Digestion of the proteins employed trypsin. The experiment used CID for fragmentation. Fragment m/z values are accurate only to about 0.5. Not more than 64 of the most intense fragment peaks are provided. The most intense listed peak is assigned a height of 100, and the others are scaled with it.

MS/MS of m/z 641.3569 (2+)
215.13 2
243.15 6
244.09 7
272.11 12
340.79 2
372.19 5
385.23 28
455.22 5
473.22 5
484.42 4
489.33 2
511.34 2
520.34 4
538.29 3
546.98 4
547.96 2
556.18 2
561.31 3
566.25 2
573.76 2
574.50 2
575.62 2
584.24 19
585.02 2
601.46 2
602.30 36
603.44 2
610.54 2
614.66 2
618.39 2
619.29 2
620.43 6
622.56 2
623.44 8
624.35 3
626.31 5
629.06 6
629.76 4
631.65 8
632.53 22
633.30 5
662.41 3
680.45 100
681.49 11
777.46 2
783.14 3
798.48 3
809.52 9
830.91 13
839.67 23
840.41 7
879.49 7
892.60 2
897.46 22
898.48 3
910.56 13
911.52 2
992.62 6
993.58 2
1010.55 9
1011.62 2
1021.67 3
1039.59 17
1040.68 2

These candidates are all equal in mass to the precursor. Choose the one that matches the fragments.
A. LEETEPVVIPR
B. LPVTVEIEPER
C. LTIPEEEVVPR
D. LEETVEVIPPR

Which one? A, LEETEPVVIPR. Ion matches (b and y): 17 for A, 1 for B, 5 for C and 10 for D.

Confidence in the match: 0.99
Peaks accounted for: 272.11 [y2+ +PR], 385.23 [y3+ +I], 484.42 [y4+ +V], 680.45 [y6+ +PV], 809.52 [y7+ +E], 910.56 [y8+ +T], 1039.59 [y9+ +E], 520.34 [y9++], 243.15 [b2+ +LE], 372.19 [b3+ +E], 473.22 [b4+ +T], 602.30 [b5+ +E], 798.48 [b7+ +PV], 897.46 [b8+ +V], 1010.55 [b9+ +I], 662.41 [y6-H2O+], 892.60 [y8-H2O+], 1021.67 [y9-H2O+], 455.22 [b4-H2O+], 584.24 [b5-H2O+], 879.49 [b8-H2O+], 992.62 [b9-H2O+], 215.13 [a2+], 632.53 [parent-H2O++], 603.44 [b5+ isotope], 681.49 [y6+ isotope], 898.48 [b8+ isotope], 911.52 [y8+ isotope], 993.58 [b9-H2O+ isotope], 1011.62 [b9+ isotope], 1040.68 [y9+ isotope]